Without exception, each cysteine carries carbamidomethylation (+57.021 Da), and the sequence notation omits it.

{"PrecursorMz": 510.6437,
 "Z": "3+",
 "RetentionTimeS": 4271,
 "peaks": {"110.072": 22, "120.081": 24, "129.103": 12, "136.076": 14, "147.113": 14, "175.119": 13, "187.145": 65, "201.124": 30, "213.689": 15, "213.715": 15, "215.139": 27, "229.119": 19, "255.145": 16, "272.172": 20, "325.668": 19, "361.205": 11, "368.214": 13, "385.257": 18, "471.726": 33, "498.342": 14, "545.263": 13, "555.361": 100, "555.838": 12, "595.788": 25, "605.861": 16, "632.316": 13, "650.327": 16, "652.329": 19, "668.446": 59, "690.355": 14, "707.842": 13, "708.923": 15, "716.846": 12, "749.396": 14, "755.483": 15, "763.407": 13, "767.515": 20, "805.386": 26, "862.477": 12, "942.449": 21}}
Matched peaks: y1 at 175.119, y2 at 272.172, y3 at 385.257, y4 at 498.342, y5 at 555.361, y6 at 668.446, y7 at 767.515, y13++ at 708.923, b6 at 650.327, b6++ at 325.668, b7 at 763.407, b8 at 862.477, y2-NH3 at 255.145, b6-H2O at 632.316, int(TL-CO) at 187.145, int(TL) at 215.139, immonium H at 110.072
Proposed peptide: LPNSHTLVLGLLPR (prob. 0.99)
Calculated mass: 1528.9089 Da | Error: +0.2 ppm | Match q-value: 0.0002 | Measured neutral mass: 1528.909 Da | Residues whose order the peaks leave open: P2-T6

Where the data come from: Source organism: Danio rerio. Sample conditions: material: gastrointestinal tract. The proteins underwent trypsin digestion. Instrument and fragmentation method: Q Exactive HF, HCD.